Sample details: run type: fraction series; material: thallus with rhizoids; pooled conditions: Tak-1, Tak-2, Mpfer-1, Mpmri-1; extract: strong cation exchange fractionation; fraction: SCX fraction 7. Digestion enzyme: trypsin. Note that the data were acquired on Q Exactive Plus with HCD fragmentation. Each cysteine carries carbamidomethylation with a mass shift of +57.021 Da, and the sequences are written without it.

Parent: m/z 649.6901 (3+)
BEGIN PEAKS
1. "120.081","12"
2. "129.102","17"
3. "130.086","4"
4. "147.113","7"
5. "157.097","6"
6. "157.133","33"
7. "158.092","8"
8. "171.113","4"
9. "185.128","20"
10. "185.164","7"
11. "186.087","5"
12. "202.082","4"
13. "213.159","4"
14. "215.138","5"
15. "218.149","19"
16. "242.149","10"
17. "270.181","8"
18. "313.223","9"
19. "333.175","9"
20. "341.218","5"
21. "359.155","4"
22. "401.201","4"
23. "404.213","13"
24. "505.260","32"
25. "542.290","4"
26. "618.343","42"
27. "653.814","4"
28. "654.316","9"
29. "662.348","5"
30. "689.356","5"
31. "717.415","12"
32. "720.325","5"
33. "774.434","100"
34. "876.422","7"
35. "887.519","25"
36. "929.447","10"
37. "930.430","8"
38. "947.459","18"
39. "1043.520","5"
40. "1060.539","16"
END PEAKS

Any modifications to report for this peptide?
No modifications to list.

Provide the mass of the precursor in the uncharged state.
It comes to 1946.048 Da, via (m/z − 1.00728) × 3.

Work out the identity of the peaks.
* 147.113 = y1
* 218.149 = y2
* 333.175 = y3
* 404.213 = y4
* 505.260 = y5
* 618.343 = y6
* 717.415 = y7
* 774.434 = y8
* 887.519 = y9
* 185.128 = b2
* 242.149 = b3
* 341.218 = b4
* 542.290 = b6
* 689.356 = b7
* 947.459 = b10
* 1060.539 = b11
* 129.102 = y1-H2O
* 130.086 = y1-NH3
* 929.447 = b10-H2O
* 930.430 = b10-NH3
* 1043.520 = b11-NH3
* 157.133 = a2
* 313.223 = a4
* 157.097 = int GV
* 171.113 = int IG
* 185.164 = int VI-CO
* 202.082 = int SN
* 213.159 = int VI
* 215.138 = int IT
* 270.181 = int IGV
* 359.155 = int TADA
* 401.201 = int ITAD
* 120.081 = F immonium

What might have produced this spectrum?
AIGVSNFGSNLLGVITADAK [99%]

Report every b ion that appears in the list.
b2, b3, b4, b6, b7, b10 and b11.

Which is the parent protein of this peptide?
NADP-dependent oxidoreductase domain-containing protein (AXG93_2852s1480, A0A176WK52), residues 164 to 183; the same sequence is also encoded elsewhere (other genes: 1).